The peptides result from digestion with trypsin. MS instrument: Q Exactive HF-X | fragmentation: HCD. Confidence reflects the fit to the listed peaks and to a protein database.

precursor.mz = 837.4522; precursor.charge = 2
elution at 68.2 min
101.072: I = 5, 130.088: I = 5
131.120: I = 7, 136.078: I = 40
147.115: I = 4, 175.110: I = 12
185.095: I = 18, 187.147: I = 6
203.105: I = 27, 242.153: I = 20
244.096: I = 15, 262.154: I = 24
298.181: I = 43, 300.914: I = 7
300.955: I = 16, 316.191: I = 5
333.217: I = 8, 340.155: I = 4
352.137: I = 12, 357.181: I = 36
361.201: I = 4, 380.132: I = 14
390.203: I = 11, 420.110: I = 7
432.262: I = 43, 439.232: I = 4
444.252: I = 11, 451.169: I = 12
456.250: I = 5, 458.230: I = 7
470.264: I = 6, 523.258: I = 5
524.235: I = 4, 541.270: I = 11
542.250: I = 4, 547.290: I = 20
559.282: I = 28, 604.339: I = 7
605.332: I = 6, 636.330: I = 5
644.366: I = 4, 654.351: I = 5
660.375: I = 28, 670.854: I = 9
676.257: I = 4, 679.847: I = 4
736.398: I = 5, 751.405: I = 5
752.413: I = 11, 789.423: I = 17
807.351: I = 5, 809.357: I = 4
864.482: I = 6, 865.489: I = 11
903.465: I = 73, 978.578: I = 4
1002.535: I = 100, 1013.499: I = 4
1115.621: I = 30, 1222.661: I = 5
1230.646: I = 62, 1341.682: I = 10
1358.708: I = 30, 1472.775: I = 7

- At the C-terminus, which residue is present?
  Arginine, R.

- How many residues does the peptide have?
  Its length is 15 residues.

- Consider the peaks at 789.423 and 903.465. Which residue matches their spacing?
  With a residue mass of 114.043, asparagine (N) matches the gap of 114.042.

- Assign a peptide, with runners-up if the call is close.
  TTIQDIVNELDGLSR - high, 99%

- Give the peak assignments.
  101.072,immonium Q
175.110,a2
185.095,b2-H2O
203.105,b2
242.153,IQ internal
244.096,QD internal
262.154,y2
298.181,b3-H2O
316.191,b3
357.181,IQD internal
432.262,y4
444.252,b4
456.250,QDIV internal
458.230,TIQD internal
470.264,IQDI internal
541.270,b5-H2O
542.250,b5-NH3
547.290,y5
559.282,b5
654.351,b6-H2O
660.375,y6
670.854,y12-H2O 2+
736.398,y13 2+
789.423,y7
903.465,y8
1002.535,y9
1115.621,y10
1230.646,y11
1341.682,y12-NH3
1358.708,y12

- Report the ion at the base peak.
  You are looking at y9 at m/z 1002.535, which corresponds to the last 9 residues (VNELDGLSR), charge 1+.

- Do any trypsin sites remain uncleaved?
  Missed sites: 0.